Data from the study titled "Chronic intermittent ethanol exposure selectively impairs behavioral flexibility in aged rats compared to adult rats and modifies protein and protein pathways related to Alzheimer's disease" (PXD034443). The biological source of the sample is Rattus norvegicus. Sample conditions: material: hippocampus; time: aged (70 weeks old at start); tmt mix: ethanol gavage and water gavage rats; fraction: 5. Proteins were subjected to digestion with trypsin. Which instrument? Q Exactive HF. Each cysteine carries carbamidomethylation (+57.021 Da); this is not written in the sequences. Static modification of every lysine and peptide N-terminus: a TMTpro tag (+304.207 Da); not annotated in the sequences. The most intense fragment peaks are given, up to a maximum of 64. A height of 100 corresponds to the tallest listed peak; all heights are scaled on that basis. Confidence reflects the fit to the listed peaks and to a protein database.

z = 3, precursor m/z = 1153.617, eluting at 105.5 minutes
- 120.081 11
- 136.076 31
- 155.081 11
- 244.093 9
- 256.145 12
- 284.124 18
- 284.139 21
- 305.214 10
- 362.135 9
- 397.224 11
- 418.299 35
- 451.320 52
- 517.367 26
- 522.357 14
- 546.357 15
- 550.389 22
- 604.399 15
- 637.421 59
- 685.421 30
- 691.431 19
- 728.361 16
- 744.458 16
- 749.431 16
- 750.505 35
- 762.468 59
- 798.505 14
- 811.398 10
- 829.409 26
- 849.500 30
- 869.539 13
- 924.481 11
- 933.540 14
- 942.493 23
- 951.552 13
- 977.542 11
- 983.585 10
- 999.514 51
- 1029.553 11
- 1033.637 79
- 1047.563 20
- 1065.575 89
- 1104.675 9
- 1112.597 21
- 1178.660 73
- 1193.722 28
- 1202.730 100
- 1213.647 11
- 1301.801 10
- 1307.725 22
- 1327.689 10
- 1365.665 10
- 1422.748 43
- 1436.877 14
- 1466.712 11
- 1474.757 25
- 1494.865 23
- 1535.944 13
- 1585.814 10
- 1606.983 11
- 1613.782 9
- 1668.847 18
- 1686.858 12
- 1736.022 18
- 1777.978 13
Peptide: IVSSASTDLQDYTYYFVPAPWLSVK
P(correct): 0.99
Mods: only the fixed ones; Molecular formula: C151[13C]14H246N30[15N]4O46; Monoisotopic mass: 3457.8307 Da; Intensity explained: 49%; Bond coverage: 14 of 24; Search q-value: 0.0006; Protein: AP-2 complex subunit alpha (Ap2a1, A0A8I6A4J2); Taxon: Rattus norvegicus; Precursor neutral mass: 3457.829 Da
Ions assigned:
imm F 120.081
imm Y 136.076
int QD 244.093
int PW-CO 256.145
int PW 284.139
tag ion 305.214
int PWL 397.224
b1 418.299
y1 451.320
b2 517.367
y2 550.389
b3 604.399
y3 637.421
b4 691.431
b5-H2O 744.458
y4 750.505
b5 762.468
b6 849.500
y6 1033.637
b8-H2O 1047.563
b8 1065.575
y7 1104.675
b9 1178.660